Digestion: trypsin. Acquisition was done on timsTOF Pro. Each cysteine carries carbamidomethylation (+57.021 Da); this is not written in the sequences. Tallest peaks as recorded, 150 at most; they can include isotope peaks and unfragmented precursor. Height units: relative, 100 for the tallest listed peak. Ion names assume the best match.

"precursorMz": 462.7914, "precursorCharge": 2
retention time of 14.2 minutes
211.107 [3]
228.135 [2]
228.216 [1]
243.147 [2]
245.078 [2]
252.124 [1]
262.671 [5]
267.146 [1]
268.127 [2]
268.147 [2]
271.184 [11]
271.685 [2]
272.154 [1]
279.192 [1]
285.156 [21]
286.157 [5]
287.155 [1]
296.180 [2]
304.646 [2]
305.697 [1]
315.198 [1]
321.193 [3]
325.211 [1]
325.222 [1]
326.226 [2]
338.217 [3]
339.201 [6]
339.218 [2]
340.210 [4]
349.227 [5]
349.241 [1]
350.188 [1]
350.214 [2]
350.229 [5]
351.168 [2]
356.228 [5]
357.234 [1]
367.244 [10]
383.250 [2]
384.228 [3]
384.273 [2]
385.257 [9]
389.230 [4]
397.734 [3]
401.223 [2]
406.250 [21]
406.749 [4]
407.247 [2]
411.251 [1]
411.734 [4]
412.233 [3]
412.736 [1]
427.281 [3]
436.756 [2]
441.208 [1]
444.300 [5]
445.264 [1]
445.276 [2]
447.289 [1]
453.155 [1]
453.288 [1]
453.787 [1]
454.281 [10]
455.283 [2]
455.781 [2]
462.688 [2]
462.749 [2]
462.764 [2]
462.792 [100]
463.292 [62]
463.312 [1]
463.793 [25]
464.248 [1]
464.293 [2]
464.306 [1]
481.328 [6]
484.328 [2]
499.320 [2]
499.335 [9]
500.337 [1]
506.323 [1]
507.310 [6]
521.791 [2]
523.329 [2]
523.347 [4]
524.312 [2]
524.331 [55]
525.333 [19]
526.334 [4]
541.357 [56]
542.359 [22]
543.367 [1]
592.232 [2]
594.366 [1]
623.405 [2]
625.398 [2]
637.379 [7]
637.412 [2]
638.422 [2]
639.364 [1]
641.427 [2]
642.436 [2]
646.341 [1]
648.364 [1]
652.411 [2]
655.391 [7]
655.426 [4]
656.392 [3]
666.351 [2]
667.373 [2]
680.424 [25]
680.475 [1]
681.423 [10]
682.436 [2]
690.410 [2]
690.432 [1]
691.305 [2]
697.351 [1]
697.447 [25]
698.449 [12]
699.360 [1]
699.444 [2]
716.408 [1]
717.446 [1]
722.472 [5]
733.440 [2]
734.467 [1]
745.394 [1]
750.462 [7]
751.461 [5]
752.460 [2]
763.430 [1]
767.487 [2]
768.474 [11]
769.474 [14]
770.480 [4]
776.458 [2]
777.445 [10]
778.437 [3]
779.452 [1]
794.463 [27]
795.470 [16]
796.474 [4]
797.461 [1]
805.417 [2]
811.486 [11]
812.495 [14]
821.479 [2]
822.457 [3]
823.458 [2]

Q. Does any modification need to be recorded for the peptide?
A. No.

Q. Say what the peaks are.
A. {"444.30": "y3", "541.36": "y4", "271.18": "y4^2+", "697.45": "y6", "349.23": "y6^2+", "811.49": "y7", "406.25": "y7^2+", "228.14": "b2", "285.16": "b3", "384.23": "b4", "594.37": "b6", "750.46": "b7", "427.28": "y3-NH3", "523.35": "y4-H2O", "524.33": "y4-NH3", "262.67": "y4-NH3^2+", "623.41": "y5-NH3", "680.42": "y6-NH3", "794.46": "y7-NH3", "397.73": "y7-NH3^2+", "211.11": "b2-NH3", "267.15": "b3-H2O", "268.13": "b3-NH3", "733.44": "b7-NH3", "356.23": "a4", "722.47": "a7", "453.79": "prec-H2O^2+", "454.28": "prec-NH3^2+", "462.79": "prec^2+", "367.24": "internal-PLR", "271.69": "y4^2+ M+1", "286.16": "b3 M+1", "357.23": "a4 M+1", "406.75": "y7^2+ M+1", "407.25": "y7^2+ M+2", "463.29": "prec^2+ M+1", "463.79": "prec^2+ M+2", "464.29": "prec^2+ M+3", "525.33": "y4-NH3 M+1", "526.33": "y4-NH3 M+2", "542.36": "y4 M+1", "543.37": "y4 M+2", "681.42": "y6-NH3 M+1", "698.45": "y6 M+1", "751.46": "b7 M+1", "752.46": "b7 M+2", "795.47": "y7-NH3 M+1", "796.47": "y7-NH3 M+2"}

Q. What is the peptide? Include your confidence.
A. LNGVPLRR
Chance of being right: 0.98

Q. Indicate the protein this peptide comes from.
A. Large ribosomal subunit protein eL6 (EDS130_LOCUS16044, A0A814IG62, Adineta ricciae), residues 214 to 221 (other genes whose proteins hold it: 8).

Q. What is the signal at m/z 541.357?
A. It is y4 at m/z 541.357: the last 4 residues (PLRR), charge 1+.